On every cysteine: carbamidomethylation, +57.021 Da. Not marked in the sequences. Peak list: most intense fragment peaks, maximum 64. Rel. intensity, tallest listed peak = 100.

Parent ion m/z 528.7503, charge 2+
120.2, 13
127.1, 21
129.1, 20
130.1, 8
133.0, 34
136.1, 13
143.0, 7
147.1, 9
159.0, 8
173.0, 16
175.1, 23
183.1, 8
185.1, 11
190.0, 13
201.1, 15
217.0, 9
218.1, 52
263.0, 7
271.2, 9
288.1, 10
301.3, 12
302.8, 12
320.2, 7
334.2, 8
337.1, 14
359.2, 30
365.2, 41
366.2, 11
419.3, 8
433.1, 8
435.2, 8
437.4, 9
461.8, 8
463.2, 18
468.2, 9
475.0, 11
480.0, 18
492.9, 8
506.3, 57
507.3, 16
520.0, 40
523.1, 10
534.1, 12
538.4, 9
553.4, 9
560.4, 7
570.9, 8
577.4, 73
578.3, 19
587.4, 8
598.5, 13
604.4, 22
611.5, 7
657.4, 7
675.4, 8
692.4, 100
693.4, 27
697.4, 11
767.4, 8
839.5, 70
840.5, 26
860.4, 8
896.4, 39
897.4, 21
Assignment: CGFDAFALR
ID confidence: 0.99
Modified residues: only the fixed ones; Elemental formula: C47H69N13O13S; Mass error: +0.2 ppm; Residues whose order the peaks leave open: none
What each peak is:
mz,ion
120.2,Imm-F
133.0,a1+
175.1,y1+
190.0,a2+
218.1,b2+
271.2,y2-NH3+
288.1,y2+
337.1,a3+
359.2,y3+
365.2,b3+
366.2,b3+ isotope
506.3,y4+
507.3,y4+ isotope
520.0,parent-H2O++
560.4,y5-NH3+
577.4,y5+
578.3,y5+ isotope
675.4,y6-NH3+
692.4,y6+
693.4,y6+ isotope
839.5,y7+
840.5,y7+ isotope
896.4,y8+
897.4,y8+ isotope

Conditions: Proteins were cut into peptides with trypsin. How were the spectra acquired? On Orbitrap Fusion, using HCD. Fragment tolerance: 0.5 m/z.